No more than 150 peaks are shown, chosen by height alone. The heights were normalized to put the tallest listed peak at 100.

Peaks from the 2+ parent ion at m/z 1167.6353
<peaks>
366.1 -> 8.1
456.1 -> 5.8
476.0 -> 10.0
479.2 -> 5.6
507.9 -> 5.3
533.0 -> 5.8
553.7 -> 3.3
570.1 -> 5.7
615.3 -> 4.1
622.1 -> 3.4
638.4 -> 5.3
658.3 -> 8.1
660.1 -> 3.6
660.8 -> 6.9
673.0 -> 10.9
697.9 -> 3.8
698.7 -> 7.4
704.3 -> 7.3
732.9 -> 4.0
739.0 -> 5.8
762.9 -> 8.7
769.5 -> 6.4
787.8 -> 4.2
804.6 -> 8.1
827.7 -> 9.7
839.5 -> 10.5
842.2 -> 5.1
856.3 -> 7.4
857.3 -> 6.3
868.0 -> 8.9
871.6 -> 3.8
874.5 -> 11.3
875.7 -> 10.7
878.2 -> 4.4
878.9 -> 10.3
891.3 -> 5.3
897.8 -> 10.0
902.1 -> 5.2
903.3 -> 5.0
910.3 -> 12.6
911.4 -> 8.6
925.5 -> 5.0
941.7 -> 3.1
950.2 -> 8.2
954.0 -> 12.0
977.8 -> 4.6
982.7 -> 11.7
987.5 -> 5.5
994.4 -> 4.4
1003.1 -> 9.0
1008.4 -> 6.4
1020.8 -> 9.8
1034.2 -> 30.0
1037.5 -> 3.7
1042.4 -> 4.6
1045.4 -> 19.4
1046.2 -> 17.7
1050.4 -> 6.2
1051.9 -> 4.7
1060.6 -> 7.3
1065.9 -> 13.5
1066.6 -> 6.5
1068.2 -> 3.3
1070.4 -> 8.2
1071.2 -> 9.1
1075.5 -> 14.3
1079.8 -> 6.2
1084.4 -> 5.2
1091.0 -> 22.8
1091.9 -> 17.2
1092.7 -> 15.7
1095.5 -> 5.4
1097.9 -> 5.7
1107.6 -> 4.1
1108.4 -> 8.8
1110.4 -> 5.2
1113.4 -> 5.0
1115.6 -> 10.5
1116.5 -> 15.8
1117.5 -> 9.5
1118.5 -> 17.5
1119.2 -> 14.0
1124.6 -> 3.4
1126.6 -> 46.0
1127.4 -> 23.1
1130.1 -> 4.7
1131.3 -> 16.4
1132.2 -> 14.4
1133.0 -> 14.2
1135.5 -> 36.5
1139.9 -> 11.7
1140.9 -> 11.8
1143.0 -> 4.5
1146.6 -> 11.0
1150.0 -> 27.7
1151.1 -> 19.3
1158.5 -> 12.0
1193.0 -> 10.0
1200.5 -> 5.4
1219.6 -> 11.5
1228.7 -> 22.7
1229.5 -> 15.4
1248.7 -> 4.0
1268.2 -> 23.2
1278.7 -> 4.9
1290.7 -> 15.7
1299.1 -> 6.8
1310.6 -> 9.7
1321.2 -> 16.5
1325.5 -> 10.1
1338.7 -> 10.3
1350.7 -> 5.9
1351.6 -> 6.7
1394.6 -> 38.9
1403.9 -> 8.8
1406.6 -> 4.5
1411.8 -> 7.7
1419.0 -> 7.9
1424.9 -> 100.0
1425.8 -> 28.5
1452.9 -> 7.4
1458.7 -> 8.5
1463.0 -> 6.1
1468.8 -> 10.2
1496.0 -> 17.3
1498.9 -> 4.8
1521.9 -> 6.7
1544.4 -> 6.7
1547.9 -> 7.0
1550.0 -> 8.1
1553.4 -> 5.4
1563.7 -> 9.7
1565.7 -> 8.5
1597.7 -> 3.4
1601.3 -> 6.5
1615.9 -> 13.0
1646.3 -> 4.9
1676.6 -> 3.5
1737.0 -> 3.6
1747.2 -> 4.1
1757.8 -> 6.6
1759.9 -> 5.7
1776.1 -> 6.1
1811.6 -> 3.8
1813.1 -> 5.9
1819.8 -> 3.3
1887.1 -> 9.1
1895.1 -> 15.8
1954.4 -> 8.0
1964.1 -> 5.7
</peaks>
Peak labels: 658.3 = y6; 769.5 = y7-H2O; 839.5 = b8; 874.5 = y8; 910.3 = b9; 911.4 = b9 13C; 987.5 = y9; 1075.5 = y21++; 1115.6 = y11; 1158.5 = p-H2O++; 1219.6 = b12; 1228.7 = y12; 1229.5 = y12 13C; 1290.7 = b13; 1424.9 = y14; 1425.8 = y14 13C; 1496.0 = y15; 1547.9 = b16; 1550.0 = y16-NH3; 1887.1 = b19
Candidate: LAPELDEAAPVLAGLSEPIMVAK (probable)
Formula: C105H176N24O33S
Calculated mass: 2333.2552 Da
Error: +0.3 ppm
Matched intensity: 22%
Bonds covered: 11 of 22
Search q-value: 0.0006
Neutral mass: 2333.256 Da
Residues the ladder does not order: L1-A2, P3-A8, P10-V11, P18-I19, M20-K23

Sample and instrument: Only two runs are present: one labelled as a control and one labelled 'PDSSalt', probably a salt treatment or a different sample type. Proteins were subjected to digestion with trypsin. Peptide fragmentation: CID. Fragments were measured at unit resolution, so match them within 0.5 m/z.